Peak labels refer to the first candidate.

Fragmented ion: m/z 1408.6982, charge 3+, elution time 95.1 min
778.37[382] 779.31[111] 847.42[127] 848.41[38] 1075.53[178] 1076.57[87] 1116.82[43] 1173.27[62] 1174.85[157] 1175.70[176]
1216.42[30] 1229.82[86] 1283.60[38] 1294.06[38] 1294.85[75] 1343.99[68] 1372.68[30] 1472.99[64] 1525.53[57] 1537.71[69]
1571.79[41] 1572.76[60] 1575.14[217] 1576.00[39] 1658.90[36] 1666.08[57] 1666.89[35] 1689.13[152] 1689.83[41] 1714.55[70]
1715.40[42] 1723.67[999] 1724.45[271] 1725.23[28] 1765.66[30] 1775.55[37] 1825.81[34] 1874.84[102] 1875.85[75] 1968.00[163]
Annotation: y_6+ 778.37 | y_12+ 1537.71 | y_14+ 1765.66 | y_17++ 1174.85 | y_19++ 1283.60 | y_24++ 1525.53 | y_25++ 1575.14 | y_27++ 1689.13 | b_6+ 847.42 | b_8+ 1075.53 | b_14+ 1658.90 | b_16+ 1874.84 | b_17++ 1116.82 | b_18++ 1173.27 | b_19++ 1229.82 | b_20++ 1294.06 | b_21++ 1343.99 | b_23++ 1472.99 | b_26++ 1666.08 | b_27++ 1723.67 | b_27-H2O++ 1714.55 | y_6+ 13C 779.31 | b_6+ 13C 848.41 | b_8+ 13C 1076.57 | b_16+ 13C 1875.85
Proposed peptides:
1. [TMT6plex]-SQETGDLDVGGLQETDK[TMT6plex]IIEVEEEQEDPYLN[Deamidated]DR as its M+1 isotope, tentative
2. [TMT6plex]-SQETGDLDVGGLQETDK[TMT6plex]IIEVEEEQ[Deamidated]EDPYLN[Deamidated]DR, speculative

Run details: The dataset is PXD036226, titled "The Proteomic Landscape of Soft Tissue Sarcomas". Taxonomy: Homo sapiens. Conditions of this sample: material: formalin-fixed paraffin-embedded tumour tissue; clinical group: soft tissue sarcoma; mixed: 10 sarcoma patient samples plus pooled reference; fraction: high-pH fraction 04. Peptides were generated by digestion with trypsin. The instrument in this experiment was Orbitrap Fusion Lumos; ions were fragmented by CID. The fragment scans are low resolution (about ±0.5 m/z).